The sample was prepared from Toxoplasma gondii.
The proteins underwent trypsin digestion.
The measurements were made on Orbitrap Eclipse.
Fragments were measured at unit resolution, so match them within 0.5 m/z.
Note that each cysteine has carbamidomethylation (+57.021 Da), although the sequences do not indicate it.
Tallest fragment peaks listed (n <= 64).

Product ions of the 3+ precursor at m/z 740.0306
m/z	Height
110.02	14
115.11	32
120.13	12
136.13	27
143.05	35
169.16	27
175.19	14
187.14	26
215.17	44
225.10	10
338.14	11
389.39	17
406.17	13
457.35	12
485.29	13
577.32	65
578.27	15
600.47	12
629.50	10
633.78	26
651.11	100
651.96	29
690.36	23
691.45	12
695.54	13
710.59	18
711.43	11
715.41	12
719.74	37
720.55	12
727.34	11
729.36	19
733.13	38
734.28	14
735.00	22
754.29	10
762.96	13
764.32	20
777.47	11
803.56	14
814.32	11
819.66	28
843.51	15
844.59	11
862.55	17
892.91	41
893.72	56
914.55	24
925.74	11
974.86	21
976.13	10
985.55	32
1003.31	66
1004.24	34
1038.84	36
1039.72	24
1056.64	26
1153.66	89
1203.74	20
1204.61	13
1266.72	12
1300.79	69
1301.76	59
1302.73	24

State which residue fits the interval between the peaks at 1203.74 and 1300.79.
gap=97.05; residue=proline (P); residue mass=97.05

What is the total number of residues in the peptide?
The peptide has 21 residues.

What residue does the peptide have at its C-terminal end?
R (arginine).

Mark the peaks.
y1 +R at 175.19; y3 +LT at 389.39; y6 +TTV at 690.36; y8 +GD at 862.55; y11 +PED at 1203.74; y12 +P at 1300.79; y12^2 at 651.11; y13^2 +H at 719.74; y14^2 +S at 762.96; y15^2 +L at 819.66; y16^2 +F at 892.91; y17^2 +Y at 974.86; y18^2 +G at 1003.31; y19^2 +A at 1038.84; b2 +AA at 143.05; a2 at 115.11; a5 at 406.17; imm. H at 110.02; imm. F at 120.13; imm. Y at 136.13; y6 isotope at 691.45; y11 isotope at 1204.61; y12 isotope at 1301.76

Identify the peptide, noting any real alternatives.
AAAGYFLSHPPEDGDTTVLTR
Reliability: 99%
Competing matches: n/a